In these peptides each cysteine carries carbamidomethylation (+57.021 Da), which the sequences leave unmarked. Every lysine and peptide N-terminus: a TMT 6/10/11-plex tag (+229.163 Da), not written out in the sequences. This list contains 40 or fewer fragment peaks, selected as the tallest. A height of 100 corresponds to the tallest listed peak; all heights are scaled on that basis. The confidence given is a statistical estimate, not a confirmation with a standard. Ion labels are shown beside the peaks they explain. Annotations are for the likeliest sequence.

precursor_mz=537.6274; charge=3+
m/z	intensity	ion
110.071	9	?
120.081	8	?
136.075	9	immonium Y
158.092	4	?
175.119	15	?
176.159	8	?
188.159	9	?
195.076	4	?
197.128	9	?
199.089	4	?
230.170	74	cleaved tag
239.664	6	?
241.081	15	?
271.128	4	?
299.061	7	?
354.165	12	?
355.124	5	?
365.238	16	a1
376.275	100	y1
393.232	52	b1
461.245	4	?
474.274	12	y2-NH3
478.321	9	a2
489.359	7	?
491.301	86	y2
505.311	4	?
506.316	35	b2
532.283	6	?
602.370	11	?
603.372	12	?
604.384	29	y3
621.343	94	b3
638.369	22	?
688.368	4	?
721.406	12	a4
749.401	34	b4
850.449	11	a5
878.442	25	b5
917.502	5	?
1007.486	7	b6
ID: YIDQEELN[Deamidated]K, secure
Molecular formula: C66[13C]8H117N13[15N]2O24; Theoretical neutral mass: 1609.8605 Da; Precursor error: -0.1 ppm; Share of listed intensity explained: 76%; Cleavages seen: 8 of 8; Residues whose order the peaks leave open: none

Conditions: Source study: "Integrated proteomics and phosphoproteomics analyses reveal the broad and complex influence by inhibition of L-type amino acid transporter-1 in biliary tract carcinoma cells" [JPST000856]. The specimen is from Homo sapiens. Sample details: strain: KKU-213; material: biliary tract cancer cells; extract: whole proteome. The proteins were cleaved with trypsin. The peptides were measured on Q Exactive.